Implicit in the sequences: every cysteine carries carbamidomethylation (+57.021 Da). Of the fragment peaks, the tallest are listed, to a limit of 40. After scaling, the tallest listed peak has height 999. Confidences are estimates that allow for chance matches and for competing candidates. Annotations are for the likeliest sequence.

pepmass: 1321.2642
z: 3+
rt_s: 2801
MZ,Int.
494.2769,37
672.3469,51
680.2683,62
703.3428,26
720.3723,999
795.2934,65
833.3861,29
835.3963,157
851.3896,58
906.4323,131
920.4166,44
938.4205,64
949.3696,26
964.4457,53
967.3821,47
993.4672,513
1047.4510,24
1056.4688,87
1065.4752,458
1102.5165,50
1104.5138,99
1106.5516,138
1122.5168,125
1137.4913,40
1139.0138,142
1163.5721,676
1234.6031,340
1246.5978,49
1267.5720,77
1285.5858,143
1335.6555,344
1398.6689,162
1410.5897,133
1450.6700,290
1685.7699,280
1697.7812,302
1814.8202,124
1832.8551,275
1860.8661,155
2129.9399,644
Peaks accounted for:
* 494.28 = y4+
* 720.37 = y6+
* 835.40 = y7+
* 906.43 = y8+
* 993.47 = y9+
* 1106.55 = y10+
* 1163.57 = y11+
* 1234.60 = y12+
* 1335.66 = y13+
* 1450.67 = y14+
* 1697.78 = y16+
* 1860.87 = y17+
* 2129.94 = y20+
* 1065.48 = y20++
* 1139.01 = y21++
* 1814.82 = y34++
* 851.39 = b8+
* 938.42 = b9+
* 1122.52 = b11+
* 1285.59 = b12+
* 1398.67 = b13+
* 1685.77 = b16+
* 1832.86 = b17+
* 703.34 = y6-NH3+
* 1056.47 = y20-H2O++
* 833.39 = b8-H2O+
* 920.42 = b9-H2O+
* 1104.51 = b11-H2O+
* 1267.57 = b12-H2O+
* 680.27 = int. PGDYGW(+3.99)
Assignment: YLGPFSGESPSYLTGEFPGDYGW(+3.99)DTAGLSADPETFAR
Est. probability: 0.85
Runners-up: something else (confidence 0.15)
Chemical formula: C180H249N41O61
Mass error: +1.6 ppm
Intensity explained: 93%
Bond coverage: 20 of 36
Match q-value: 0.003

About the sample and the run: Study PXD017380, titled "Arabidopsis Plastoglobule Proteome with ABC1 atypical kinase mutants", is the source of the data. The sample under study is from Arabidopsis thaliana. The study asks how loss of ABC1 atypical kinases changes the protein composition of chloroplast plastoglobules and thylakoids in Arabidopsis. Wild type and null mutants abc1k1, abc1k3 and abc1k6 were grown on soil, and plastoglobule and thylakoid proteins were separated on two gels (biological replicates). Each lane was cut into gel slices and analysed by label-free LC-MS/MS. Experimental condition: strain: Col-0; time: 2.5 weeks growth; medium: soil, 16 hour photoperiod. Protein digestion was performed with trypsin. Run on Q Exactive.